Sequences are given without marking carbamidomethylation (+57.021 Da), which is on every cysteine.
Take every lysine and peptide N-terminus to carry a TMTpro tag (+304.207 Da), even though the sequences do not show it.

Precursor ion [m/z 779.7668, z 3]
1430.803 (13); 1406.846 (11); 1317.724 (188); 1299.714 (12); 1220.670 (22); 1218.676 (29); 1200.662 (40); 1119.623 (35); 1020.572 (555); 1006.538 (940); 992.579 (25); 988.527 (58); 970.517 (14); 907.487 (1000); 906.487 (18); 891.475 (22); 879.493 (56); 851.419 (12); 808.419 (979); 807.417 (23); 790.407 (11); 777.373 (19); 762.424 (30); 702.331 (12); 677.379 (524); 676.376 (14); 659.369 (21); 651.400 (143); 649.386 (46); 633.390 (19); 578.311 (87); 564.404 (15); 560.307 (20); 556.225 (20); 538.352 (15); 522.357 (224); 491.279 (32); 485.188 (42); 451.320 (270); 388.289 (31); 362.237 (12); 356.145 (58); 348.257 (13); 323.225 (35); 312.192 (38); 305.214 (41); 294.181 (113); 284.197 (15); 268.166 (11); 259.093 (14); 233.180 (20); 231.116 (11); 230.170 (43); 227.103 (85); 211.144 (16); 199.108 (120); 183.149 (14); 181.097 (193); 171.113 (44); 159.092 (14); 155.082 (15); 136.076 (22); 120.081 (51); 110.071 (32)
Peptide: GESVMVLPTLPEEEAK
Probability correct: 99%
Mods: only the fixed ones
Mass error: -0.4 ppm
Explained intensity: 92%
Bond coverage: 13 of 15
Source protein: Peroxiredoxin-6 (Prdx6, O35244)
Residues: 184-199
Identified fragments: 451.32 y1 | 522.36 y2 | 651.40 y3 | 1006.54 y6 | 1119.62 y7 | 1220.67 y8 | 1317.72 y9 | 659.37 y9^2 | 1430.80 y10 | 988.53 y15^2 | 362.24 b1 | 491.28 b2 | 578.31 b3 | 677.38 b4 | 808.42 b5 | 907.49 b6 | 1020.57 b7 | 1218.68 b9 | 633.39 y3-H2O | 891.48 y5-H2O | 1299.71 y9-H2O | 790.41 b5-H2O | 1200.66 b9-H2O | 649.39 a4 | 879.49 a6 | 992.58 a7 | 171.11 PT-CO internal | 181.10 PT-H2O internal | 183.15 LP-CO internal | 199.11 PT internal | 211.14 LP internal | 227.10 PE internal | 231.12 VM internal | 259.09 EE internal | 294.18 LPT-H2O internal | 312.19 LPT internal | 356.15 PEE internal | 485.19 PEEE internal | 556.23 PEEEA internal | 305.21 whole tag

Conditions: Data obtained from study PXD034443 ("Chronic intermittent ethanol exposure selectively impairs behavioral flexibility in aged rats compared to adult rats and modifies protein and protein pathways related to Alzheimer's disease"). The material is from Rattus norvegicus. Sample details: material: hippocampus; time: young adult (8 weeks old at start); tmt mix: ethanol gavage and water gavage rats; fraction: 22. Digest: trypsin. The peptides were measured on Q Exactive HF.